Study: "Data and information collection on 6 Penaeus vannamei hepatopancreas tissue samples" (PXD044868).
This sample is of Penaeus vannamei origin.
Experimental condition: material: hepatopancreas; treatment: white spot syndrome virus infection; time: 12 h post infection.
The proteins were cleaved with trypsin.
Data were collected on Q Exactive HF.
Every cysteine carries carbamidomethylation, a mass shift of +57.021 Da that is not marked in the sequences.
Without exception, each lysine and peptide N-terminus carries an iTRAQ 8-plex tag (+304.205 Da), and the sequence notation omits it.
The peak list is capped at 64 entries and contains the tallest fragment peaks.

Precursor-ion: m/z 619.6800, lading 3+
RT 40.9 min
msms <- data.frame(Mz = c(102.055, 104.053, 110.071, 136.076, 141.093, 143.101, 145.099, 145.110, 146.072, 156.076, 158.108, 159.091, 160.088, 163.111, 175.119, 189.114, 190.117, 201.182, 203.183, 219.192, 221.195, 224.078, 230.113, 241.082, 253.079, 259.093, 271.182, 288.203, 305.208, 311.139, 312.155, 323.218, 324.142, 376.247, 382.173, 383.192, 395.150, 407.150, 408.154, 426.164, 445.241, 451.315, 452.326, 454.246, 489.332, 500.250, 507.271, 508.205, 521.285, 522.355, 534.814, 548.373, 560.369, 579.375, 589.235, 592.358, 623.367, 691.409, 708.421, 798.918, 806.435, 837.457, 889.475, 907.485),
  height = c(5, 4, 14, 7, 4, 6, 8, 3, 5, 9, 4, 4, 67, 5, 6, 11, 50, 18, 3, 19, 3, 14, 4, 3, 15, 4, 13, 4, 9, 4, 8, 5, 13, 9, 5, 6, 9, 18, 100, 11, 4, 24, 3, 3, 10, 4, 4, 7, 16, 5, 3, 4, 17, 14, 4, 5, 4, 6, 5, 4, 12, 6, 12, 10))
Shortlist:
- ALAMDTIEEGAK, probability 99%
PTMs: only the fixed ones
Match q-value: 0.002
Source protein: Conserved oligomeric Golgi complex subunit 4 (C7M84_019110, A0A423SFS7)
Residues: 415-426
Organism: Penaeus vannamei
Neutral mass: 1856.018 Da
Order taken from the database: none
Identified fragments: y1 451.315; y2 522.355; y3 579.375; y4 708.421; y5 837.457; b1 376.247; b2 489.332; b3 560.369; b4 691.409; b5 806.435; b6 907.485; b6-H2O 889.475; imm E 102.055; imm M 104.053